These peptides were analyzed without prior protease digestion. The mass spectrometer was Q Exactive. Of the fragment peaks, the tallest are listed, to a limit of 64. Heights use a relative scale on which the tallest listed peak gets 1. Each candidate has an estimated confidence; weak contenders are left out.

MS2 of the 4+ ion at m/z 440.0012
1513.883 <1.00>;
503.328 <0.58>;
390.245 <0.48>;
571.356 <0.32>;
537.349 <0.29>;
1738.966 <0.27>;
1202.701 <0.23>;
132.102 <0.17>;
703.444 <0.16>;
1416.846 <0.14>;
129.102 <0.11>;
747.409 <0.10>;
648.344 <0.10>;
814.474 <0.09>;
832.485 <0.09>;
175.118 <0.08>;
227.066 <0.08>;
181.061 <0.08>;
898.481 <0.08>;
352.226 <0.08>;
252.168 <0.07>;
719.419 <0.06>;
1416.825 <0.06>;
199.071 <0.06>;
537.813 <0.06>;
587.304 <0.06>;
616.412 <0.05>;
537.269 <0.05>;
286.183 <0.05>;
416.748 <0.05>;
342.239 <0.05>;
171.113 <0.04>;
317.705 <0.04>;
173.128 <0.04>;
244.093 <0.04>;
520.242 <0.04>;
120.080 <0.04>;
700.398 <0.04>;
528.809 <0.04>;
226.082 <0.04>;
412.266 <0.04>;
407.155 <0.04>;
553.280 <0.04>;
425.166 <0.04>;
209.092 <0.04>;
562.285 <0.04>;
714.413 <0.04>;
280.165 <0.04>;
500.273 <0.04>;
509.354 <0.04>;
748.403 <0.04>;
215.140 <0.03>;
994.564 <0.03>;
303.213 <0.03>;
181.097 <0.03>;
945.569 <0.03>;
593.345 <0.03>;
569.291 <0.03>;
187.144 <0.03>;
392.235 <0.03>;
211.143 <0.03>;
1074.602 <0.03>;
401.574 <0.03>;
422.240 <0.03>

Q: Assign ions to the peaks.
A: [(175.118, "y1 +R"), (303.213, "y2 +K"), (390.245, "y3 +S"), (503.328, "y4 +I"), (252.168, "y4^2"), (616.412, "y5 +I"), (703.444, "y6 +S"), (352.226, "y6^2"), (832.485, "y7 +E"), (416.748, "y7^2"), (945.569, "y8 +L"), (1074.602, "y9 +E"), (537.813, "y9^2"), (1202.701, "y10 +K"), (401.574, "y10^3"), (1416.846, "y12 +TI"), (1513.883, "y13 +P"), (244.093, "b2 +QD"), (286.183, "y2-17"), (814.474, "y7-18"), (528.809, "y9-18^2"), (593.345, "y10-17^2"), (226.082, "b2-18"), (227.066, "b2-17"), (425.166, "b4-17"), (537.269, "b5-18"), (562.285, "b10-18^2"), (187.144, "TI-28 internal"), (215.140, "TI internal"), (500.273, "KELE internal")]

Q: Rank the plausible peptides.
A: QDPTIKELESIISKR (confident, 99%)

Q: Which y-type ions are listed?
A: y1, y2, y3, y4, y5, y6, y7, y8, y9, y10, y12 and y13.

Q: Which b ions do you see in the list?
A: b2.

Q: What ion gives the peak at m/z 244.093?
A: Ion: b2. m/z: 244.093. Corresponds to the first 2 residues (QD), charge 1+.

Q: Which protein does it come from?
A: ADP-ribosyl cyclase/cyclic ADP-ribose hydrolase 1 (CD38, P28907), residues 255 to 269.